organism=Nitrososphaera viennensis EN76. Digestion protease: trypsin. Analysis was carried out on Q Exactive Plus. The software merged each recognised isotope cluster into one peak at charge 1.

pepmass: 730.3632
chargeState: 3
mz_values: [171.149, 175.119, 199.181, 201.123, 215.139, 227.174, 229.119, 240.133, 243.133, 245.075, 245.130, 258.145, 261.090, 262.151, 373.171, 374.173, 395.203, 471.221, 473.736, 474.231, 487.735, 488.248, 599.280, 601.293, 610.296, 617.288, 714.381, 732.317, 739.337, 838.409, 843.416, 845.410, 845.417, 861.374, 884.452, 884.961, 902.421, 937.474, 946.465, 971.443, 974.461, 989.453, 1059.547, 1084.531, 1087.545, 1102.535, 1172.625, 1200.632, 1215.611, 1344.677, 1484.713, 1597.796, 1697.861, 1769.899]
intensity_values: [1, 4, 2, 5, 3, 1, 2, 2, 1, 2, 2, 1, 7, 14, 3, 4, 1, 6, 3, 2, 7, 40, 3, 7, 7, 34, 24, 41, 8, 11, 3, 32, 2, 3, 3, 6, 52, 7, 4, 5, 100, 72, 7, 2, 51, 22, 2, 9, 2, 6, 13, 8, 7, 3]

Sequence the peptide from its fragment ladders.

Neutral mass 2188.068 Da (precursor m/z 730.3632, 3+).

y series, read from the C-terminus, beginning at water plus a proton (19.018):
y1 175.119: +156.101 = R
y2 262.151: +87.032 = S
y4 488.248: +226.097 = tentatively E + P, order unknown
y5 617.288: +129.040 = E
y6 732.317: +115.029 = D
y8 902.421: +170.104 = tentatively A + V, or G + L/I, order unknown
y9 989.453: +87.032 = S
y10 1102.535: +113.082 = L/I
y11 1215.611: +113.076 = L/I
From the final y ion to the full peptide (MH+): 973.46 = a gap that this step does not resolve

Reading the b ions from the N-terminus, with a proton (1.007) as the start:
b ion 601.293: +600.286 = a gap that this step does not resolve
b ion 714.381: +113.088 = L/I
b ion 845.417: +131.036 = M
b ion 974.461: +129.044 = E
b ion 1087.545: +113.084 = L/I
b ion 1200.632: +113.087 = L/I
b ion 1344.677: +144.045 = tentatively G + S, order unknown

The complement of y 902.421 lies 57.02 from b 1344.677: G
The complement of y 732.317 lies 113.09 from b 1344.677: L/I

The steps fix {600.286}LMELLSGLDE{226.097}SR, where a mass stands for residues that they leave open. I and L are not distinguished.

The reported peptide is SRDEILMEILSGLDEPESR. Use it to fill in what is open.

Gap 600.286 -> SRDEI (600.287)
Gap 226.097 -> PE (226.095)
Total: 2188.068 Da calculated, 2188.068 Da from the precursor.

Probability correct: 99%
Ion assignments:
  175.119 y1
  262.151 y2
  488.248 y4
  617.288 y5
  732.317 y6
  902.421 y8
  989.453 y9
  1102.535 y10
  1215.611 y11
  601.293 b5
  714.381 b6
  845.417 b7
  974.461 b8
  487.735 b8++
  1087.545 b9
  1200.632 b10
  1344.677 b12
  471.221 y4-NH3
  599.280 y5-H2O
  971.443 y9-H2O
  1084.531 y10-H2O
  946.465 a8
  1059.547 a9
  199.181 int. IL-CO
  201.123 int. LS
  215.139 int. EI-CO
  227.174 int. IL
  229.119 int. LD
  240.133 int. LSG-H2O
  243.133 int. EI
  245.075 int. DE
  245.130 int. LM
  258.145 int. LSG
  261.090 int. ME
  373.171 int. SGLD
  374.173 int. LME